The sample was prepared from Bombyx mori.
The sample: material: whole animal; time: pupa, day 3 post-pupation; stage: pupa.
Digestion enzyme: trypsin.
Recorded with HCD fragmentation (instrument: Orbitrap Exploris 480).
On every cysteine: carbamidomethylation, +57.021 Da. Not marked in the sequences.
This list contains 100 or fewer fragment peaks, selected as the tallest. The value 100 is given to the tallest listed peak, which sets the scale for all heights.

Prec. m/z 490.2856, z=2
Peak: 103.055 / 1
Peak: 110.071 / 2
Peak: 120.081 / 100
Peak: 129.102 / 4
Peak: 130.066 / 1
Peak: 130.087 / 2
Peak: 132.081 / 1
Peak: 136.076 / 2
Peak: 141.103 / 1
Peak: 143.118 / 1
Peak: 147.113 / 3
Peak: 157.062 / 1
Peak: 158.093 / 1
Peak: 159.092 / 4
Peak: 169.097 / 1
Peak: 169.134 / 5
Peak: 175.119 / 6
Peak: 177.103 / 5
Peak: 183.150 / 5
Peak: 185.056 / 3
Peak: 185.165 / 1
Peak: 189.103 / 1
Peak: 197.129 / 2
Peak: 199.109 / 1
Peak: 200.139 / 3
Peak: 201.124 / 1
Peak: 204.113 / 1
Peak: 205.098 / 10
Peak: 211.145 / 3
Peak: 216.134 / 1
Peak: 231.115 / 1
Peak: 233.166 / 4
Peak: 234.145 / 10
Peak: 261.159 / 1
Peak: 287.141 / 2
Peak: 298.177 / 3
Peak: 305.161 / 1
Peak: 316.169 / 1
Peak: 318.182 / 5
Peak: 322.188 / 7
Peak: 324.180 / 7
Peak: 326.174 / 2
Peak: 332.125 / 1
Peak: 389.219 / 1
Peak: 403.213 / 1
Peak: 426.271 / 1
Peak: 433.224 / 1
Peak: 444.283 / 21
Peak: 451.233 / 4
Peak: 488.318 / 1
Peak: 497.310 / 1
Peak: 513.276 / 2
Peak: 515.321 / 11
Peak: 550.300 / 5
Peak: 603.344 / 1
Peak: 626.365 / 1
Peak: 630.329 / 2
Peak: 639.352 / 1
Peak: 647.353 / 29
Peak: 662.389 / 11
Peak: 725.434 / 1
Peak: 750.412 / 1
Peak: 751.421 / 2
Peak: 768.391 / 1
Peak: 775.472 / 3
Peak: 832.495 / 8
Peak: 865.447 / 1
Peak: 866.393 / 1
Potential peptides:
1. FGLFAPISK, probability 99%
PTMs: none
Peak labels: 120.081 Imm-F, 129.102 y1-H2O, 130.087 y1-NH3, 141.103 AP-CO internal, 147.113 y1, 169.097 AP internal, 177.103 a2, 183.150 PI-CO internal, 201.124 IS internal, 205.098 b2, 211.145 PI internal, 216.134 y2-H2O, 233.166 LF-CO internal, 234.145 y2, 261.159 LF internal, 298.177 PIS internal, 316.169 FAP internal, 318.182 b3, 389.219 GLFA internal, 426.271 y4-H2O, 444.283 y4, 497.310 y5-H2O, 515.321 y5, 662.389 y6, 775.472 y7, 832.495 y8